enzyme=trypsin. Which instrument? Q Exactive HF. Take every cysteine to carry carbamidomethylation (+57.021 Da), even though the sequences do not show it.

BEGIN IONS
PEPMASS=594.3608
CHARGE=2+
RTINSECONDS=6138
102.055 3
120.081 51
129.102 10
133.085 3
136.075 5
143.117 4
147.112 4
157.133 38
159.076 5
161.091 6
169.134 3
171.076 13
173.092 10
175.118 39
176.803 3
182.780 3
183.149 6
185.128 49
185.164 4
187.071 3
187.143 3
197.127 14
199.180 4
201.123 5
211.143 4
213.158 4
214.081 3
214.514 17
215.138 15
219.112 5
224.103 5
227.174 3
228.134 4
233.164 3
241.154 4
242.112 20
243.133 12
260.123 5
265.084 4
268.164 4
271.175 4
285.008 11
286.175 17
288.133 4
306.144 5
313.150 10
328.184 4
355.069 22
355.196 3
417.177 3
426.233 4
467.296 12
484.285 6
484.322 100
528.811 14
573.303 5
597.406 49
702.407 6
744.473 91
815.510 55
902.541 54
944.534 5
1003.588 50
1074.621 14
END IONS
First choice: LATSAFLPVIR (prob. 99%)
Modifications: none
Theoretical neutral mass: 1186.7074 Da
Cleavages seen: 8 of 10
Measured neutral mass: 1186.707 Da
Residues whose order the peaks leave open: P8-I10
Annotation:
175.12	y1
484.32	y4
597.41	y5
744.47	y6
815.51	y7
902.54	y8
1003.59	y9
1074.62	y10
185.13	b2
286.18	b3
271.18	y2-NH3
467.30	y4-NH3
528.81	y10-H2O^2
268.16	b3-H2O
355.20	b4-H2O
426.23	b5-H2O
573.30	b6-H2O
157.13	a2
159.08	internal SA
169.13	internal PV-CO
173.09	internal AT
183.15	internal LP-CO
185.16	internal VI-CO
197.13	internal PV
211.14	internal LP
213.16	internal VI
219.11	internal AF
242.11	internal ATS-H2O
260.12	internal ATS
288.13	internal SAF-H2O
306.14	internal SAF
120.08	imm(F)